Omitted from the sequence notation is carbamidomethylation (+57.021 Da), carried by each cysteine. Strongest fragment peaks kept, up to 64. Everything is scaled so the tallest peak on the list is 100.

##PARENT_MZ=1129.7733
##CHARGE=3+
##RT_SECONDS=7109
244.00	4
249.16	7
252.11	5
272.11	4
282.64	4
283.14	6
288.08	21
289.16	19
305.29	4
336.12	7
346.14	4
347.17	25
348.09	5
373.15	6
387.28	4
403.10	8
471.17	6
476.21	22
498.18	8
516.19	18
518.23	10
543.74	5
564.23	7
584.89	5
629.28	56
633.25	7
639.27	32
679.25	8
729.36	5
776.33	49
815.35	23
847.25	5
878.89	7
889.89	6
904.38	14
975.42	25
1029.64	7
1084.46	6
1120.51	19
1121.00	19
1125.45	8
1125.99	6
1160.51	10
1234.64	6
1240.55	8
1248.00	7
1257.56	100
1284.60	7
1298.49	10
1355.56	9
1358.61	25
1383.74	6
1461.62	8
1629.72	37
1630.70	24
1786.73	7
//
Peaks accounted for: 347.17 [y3], 476.21 [y4], 639.27 [y5], 776.33 [y6], 904.38 [y7], 975.42 [y8], 1160.51 [y10], 1257.56 [y11], 629.28 [y11^2], 1358.61 [y12], 288.08 [b3], 564.23 [b5], 543.74 [y9-NH3^2], 1240.55 [y11-NH3], 283.14 [int(PGQ)], 336.12 [int(GDY)]
Sequences that fit: {"DGDYLCEDGCQNNCPACTPGQAQHYEGDR": "fairly high, 90%"}
Chemical formula: C133H195N43O54S4
Theoretical neutral mass: 3386.2717 Da
Error: +7.8 ppm
Explained intensity: 53%
Cleavages seen: 11 of 28
Precursor neutral mass: 3386.298 Da

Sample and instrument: The sample originates from Homo sapiens. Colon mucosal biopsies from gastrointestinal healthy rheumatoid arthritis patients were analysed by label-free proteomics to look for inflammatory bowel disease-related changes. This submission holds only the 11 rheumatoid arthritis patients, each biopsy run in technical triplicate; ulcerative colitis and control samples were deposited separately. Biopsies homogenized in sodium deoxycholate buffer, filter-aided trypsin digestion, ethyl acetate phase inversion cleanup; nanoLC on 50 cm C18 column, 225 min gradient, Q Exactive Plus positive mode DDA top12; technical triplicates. Sample details: material: colon mucosa biopsy; clinical group: rheumatoid arthritis, gastrointestinal healthy; method: label-free LC-MS/MS, Q Exactive Plus, positive DDA. Fragmented by HCD.